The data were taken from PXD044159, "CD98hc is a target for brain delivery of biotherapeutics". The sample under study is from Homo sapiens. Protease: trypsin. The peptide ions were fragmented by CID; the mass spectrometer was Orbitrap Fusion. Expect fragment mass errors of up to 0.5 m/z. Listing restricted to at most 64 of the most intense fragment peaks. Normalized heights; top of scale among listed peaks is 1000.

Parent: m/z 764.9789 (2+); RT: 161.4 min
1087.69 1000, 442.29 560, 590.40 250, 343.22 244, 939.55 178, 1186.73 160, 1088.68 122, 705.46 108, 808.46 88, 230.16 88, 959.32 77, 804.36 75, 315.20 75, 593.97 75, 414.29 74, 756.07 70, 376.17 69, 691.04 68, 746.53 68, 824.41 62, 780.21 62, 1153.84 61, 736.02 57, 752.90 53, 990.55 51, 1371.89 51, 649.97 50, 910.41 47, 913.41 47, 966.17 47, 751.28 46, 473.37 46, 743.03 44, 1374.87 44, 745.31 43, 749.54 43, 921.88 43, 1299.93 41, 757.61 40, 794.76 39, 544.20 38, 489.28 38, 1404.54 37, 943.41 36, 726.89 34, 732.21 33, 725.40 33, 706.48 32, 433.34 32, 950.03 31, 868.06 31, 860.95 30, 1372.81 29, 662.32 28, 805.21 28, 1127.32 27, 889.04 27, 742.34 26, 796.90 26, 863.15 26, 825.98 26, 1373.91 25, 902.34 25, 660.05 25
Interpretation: [TMT6plex]-LVPWVDTIK[TMT6plex]
How sure: 99%
Mods: a TMT 6/10/11-plex tag on the N-terminus and a TMT 6/10/11-plex tag on K9 | Calculated mass: 1527.9430 Da | Cleavages seen: 8 of 8 | Protein's organism: Homo sapiens | Neutral mass: 1527.943 Da
Peaks accounted for: 315.20 a1, 343.22 b1, 376.17 y1, 414.29 a2, 442.29 b2, 489.28 y2, 590.40 y3, 593.97 y8++, 705.46 y4, 706.48 y4 13C, 725.40 b4, 756.07 prec-H2O++, 824.41 b5, 939.55 b6, 990.55 y6, 1087.69 y7, 1088.68 y7 13C, 1186.73 y8